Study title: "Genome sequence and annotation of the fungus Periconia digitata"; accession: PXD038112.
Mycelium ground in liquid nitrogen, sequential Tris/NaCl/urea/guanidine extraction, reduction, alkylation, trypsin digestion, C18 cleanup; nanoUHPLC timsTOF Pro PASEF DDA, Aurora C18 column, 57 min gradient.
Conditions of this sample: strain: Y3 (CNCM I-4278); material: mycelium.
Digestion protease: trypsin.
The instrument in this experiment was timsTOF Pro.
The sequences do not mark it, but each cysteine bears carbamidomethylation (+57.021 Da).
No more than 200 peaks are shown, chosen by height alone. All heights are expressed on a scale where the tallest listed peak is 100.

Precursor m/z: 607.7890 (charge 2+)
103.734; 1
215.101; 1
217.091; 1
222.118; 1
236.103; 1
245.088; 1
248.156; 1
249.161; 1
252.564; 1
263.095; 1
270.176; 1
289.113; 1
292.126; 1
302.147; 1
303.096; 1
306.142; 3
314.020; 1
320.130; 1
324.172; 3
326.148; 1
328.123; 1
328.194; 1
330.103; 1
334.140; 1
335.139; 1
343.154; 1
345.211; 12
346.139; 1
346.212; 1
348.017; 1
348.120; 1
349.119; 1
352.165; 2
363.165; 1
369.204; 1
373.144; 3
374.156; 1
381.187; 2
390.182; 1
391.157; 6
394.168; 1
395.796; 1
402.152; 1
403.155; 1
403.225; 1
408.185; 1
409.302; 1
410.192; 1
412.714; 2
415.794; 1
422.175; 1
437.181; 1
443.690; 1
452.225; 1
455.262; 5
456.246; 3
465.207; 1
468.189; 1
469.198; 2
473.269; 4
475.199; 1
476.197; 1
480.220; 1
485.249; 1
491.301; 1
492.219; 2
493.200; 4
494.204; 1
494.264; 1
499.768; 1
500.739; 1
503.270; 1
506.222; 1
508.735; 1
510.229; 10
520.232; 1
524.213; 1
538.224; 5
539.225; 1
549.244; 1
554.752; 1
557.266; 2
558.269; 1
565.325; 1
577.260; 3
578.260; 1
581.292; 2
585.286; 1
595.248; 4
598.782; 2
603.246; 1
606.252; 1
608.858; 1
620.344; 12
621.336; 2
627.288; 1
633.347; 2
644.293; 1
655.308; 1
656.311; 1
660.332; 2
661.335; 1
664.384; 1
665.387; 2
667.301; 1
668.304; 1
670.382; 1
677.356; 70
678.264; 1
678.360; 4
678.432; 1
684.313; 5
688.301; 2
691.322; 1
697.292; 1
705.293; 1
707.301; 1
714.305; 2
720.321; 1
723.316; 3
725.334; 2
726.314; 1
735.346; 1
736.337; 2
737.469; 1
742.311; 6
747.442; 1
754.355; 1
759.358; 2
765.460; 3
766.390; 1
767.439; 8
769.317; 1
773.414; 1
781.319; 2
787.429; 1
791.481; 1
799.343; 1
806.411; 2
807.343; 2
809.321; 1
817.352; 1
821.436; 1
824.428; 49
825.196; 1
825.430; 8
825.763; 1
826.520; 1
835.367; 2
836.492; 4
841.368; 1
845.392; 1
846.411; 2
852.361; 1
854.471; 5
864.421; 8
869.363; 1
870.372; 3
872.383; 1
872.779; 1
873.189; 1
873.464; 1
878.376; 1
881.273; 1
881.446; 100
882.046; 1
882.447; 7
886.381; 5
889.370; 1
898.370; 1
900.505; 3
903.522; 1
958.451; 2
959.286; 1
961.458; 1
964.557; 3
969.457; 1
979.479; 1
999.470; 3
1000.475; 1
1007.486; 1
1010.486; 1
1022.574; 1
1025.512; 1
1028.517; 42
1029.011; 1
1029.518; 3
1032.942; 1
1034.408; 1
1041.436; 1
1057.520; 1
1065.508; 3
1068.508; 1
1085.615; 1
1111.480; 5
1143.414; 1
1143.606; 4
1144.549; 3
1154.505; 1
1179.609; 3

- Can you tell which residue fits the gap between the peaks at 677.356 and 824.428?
  Spacing 147.072 -> phenylalanine (F), residue mass 147.068.

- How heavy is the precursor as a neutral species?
  With 1.00728 as the proton mass, (m/z − 1.00728) × 2 = 1213.563 Da.

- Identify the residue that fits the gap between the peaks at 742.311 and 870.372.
  The difference is 128.061, which corresponds to glutamine (Q), residue mass 128.059.

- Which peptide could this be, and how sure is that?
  {"ADFGFGFQPTK": 0.99}

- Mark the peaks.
  248.156 = y_2, 249.161 = y_2 M+1, 306.142 = a_3, 334.140 = b_3, 345.211 = y_3, 346.212 = y_3 M+1, 352.165 = internal-FGF, 363.165 = a_4, 373.144 = b_4-H2O, 391.157 = b_4, 412.714 = y_7++, 455.262 = y_4-H2O, 456.246 = y_4-NH3, 473.269 = y_4, 480.220 = internal-FGFQ, 510.229 = a_5, 538.224 = b_5, 539.225 = b_5 M+1, 595.248 = b_6, 598.782 = precursor-H2O++, 620.344 = y_5, 660.332 = y_6-NH3, 661.335 = y_6-NH3 M+1, 677.356 = y_6, 678.360 = y_6 M+1, 742.311 = b_7, 806.411 = y_7-H2O, 824.428 = y_7, 825.430 = y_7 M+1, 852.361 = b_8-H2O, 864.421 = y_8-NH3, 870.372 = b_8, 881.446 = y_8, 882.447 = y_8 M+1, 1010.486 = y_9-H2O, 1028.517 = y_9, 1029.518 = y_9 M+1

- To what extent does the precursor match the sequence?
  Calculated m/z 607.7957 implies an error of -11.0 ppm.

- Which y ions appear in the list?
  y2, y3, y4, y5, y6, y7, y8 and y9.